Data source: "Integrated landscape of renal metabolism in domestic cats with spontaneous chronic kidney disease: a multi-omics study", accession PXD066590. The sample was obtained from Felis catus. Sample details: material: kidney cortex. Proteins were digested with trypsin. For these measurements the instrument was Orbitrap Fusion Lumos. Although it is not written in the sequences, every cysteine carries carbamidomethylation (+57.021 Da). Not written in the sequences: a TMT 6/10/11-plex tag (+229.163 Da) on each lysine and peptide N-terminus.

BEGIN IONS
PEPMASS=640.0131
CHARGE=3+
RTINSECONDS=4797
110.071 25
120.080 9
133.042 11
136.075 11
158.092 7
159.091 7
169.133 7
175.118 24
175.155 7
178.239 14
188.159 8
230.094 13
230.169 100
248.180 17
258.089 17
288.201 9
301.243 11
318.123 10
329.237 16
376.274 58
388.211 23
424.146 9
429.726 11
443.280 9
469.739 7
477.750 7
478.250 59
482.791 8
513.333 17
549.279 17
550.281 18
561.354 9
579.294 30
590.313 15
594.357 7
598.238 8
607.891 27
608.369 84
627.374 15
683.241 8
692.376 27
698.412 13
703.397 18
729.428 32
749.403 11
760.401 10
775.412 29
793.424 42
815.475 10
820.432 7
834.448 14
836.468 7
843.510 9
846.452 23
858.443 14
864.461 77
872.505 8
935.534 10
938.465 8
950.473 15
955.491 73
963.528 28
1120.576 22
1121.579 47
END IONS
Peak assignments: 376.27 y1 +K, 513.33 y2 +H, 627.37 y3 +N, 698.41 y4 +A, 858.44 y5 +C, 429.73 y5(2+), 955.49 y6 +P, 478.25 y6(2+), 579.29 b3 +SFD, 692.38 b4 +L, 793.42 b5 +T, 864.46 b6 +A, 963.53 b7 +V, 938.47 y6-NH3, 469.74 y6-NH3(2+), 775.41 b5-H2O, 846.45 b6-H2O, 836.47 a6, 935.53 a7, 230.09 internal PC-CO, 258.09 internal PC, 110.07 immonium H, 120.08 immonium F, 133.04 immonium C(cam), 230.17 intact tag
First choice: SFDLTAVPCANHK
Confidence in the match: 99%
Molecular formula: C79[13C]8H138N20[15N]2O24S
Calculated mass: 1917.0184 Da
Share of listed intensity explained: 55%
Bond coverage: 10 of 12
Source protein: acetyl-CoA carboxylase (ACACB, A0ABI8AE72)
Position in protein: 1505-1517
Species: Felis catus
Observed mass: 1917.017 Da
Order not fixed by the main ion series: S1-D3